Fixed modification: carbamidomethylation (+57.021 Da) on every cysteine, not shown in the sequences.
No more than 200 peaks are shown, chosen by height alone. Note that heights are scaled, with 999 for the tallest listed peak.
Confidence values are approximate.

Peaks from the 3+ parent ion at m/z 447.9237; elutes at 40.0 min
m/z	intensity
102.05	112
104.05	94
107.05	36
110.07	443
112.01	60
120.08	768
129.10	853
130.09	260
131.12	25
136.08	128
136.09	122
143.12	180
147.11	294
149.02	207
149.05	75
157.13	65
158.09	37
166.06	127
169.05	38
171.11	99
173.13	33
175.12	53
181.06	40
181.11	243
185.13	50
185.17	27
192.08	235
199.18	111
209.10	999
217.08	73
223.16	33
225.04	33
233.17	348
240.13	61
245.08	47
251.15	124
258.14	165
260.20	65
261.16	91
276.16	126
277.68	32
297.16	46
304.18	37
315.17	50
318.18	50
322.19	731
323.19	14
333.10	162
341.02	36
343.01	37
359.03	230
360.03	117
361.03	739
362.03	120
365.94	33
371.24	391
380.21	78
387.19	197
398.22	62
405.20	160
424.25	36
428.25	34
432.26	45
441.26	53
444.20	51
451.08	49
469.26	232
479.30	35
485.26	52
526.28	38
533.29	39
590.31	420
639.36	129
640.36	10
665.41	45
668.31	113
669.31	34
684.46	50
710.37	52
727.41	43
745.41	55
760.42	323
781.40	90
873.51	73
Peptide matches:
1) AHLFIGLGKEEK (prob. 99%)
Mass error: +3.0 ppm
Matched intensity: 63%
Bonds covered: 10 of 11
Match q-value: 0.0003
Neutral mass: 1340.749 Da
Stretches of unproven order: A1-H2
Annotated peaks: 209.10 is b2; 129.10 is y1-H2O; 120.08 is imm F; 322.19 is b3; 110.07 is imm H; 590.31 is y5; 233.17 is int. LF-CO; 760.42 is y7; 147.11 is y1; 130.09 is y1-NH3; 181.11 is a2; 469.26 is b4; 387.19 is y3-H2O; 143.12 is int. IG-CO; 258.14 is y2-H2O; 405.20 is y3; 639.36 is b6; 276.16 is y2; 251.15 is int. HL; 102.05 is imm E; 171.11 is int. IG; 261.16 is int. LF; 873.51 is y8; 398.22 is int. HLF; 441.26 is a4; 315.17 is int. GKE; 318.18 is int. FIG; 297.16 is int. GKE-H2O; 533.29 is y4; 304.18 is b3-H2O; 428.25 is y8-H2O++; 223.16 is int. HL-CO; 323.19 is b3 iso1; 640.36 is b6 iso1

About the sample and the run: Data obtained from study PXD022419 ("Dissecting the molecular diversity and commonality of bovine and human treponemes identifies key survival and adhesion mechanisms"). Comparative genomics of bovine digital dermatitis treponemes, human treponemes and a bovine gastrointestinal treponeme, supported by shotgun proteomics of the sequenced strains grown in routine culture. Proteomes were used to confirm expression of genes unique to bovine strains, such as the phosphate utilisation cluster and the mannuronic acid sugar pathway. Experimental condition: organism: Treponema pedis; material: cell pellet. The enzyme used for digestion was trypsin. What were the spectra measured on? Q Exactive.